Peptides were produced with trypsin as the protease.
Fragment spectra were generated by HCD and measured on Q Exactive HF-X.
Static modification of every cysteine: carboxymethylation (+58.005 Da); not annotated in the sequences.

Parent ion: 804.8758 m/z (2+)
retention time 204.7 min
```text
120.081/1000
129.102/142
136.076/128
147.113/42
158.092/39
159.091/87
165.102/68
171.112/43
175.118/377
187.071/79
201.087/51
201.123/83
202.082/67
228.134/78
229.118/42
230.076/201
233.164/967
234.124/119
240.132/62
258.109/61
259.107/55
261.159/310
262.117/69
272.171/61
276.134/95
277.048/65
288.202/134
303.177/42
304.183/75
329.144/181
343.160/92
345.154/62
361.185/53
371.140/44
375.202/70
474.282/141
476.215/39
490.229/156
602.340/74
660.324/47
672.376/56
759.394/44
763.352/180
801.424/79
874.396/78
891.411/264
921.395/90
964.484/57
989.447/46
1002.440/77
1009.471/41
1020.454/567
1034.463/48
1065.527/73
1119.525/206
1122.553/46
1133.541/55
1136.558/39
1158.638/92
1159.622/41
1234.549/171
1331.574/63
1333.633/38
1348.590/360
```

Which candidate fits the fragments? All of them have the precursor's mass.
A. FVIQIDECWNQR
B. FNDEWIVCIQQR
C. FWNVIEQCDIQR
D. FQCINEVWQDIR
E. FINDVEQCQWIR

FINDVEQCQWIR (E). Matched b and y ions stand at 2 for A, 3 for B, 2 for C, 4 for D and 13 for E.

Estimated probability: 0.99
Peak assignments: 120.081 is Imm-F | 158.092 is y1-NH3 | 159.091 is Imm-W | 175.118 is y1 | 201.123 is int. VE-CO | 202.082 is int. ND-CO | 228.134 is int. IN | 229.118 is int. VE | 230.076 is int. ND | 233.164 is a2 | 258.109 is int. EQ | 261.159 is b2 | 288.202 is y2 | 329.144 is int. NDV | 343.160 is int. IND | 375.202 is b3 | 474.282 is y3 | 490.229 is b4 | 602.340 is y4 | 763.352 is y5 | 891.411 is y6 | 1002.440 is y7-H2O | 1020.454 is y7 | 1119.525 is y8 | 1234.549 is y9 | 1331.574 is y10-NH3 | 1348.590 is y10